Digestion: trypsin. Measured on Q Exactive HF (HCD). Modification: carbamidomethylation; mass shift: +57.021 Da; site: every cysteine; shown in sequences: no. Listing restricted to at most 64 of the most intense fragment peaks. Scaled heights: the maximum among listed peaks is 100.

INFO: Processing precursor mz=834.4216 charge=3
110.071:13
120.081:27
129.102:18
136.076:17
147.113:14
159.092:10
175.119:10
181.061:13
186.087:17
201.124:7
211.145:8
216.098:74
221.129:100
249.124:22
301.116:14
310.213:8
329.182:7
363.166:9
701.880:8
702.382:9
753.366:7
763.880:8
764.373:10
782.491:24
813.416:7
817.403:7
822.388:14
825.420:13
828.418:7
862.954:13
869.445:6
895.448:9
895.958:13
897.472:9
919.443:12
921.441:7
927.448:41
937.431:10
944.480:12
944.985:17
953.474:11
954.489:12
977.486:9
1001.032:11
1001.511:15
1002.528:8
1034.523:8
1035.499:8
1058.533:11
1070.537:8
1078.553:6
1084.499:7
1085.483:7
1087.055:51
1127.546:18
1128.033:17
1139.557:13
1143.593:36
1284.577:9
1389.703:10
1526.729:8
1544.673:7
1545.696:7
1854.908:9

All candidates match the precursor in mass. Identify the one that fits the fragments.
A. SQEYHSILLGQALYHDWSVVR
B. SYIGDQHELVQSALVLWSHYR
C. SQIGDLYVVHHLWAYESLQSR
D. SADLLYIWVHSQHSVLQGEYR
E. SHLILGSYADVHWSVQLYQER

Answer: C (SQIGDLYVVHHLWAYESLQSR). b and y ions matched in the spectrum: 3 for A, 1 for B, 15 for C, 2 for D and 1 for E.

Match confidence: 99%
Annotated peaks: y1 175.119, y8 953.474, y9 1139.557, y11 1389.703, y12 1526.729, y12++ 763.880, y13++ 813.416, y14++ 862.954, y15++ 944.480, y16++ 1001.032, y17++ 1058.533, y18++ 1087.055, y19++ 1143.593, b2 216.098, b3 329.182, p-H2O+++ 828.418, imm H 110.071, imm Y 136.076, imm W 159.092, y15++ isotope 944.985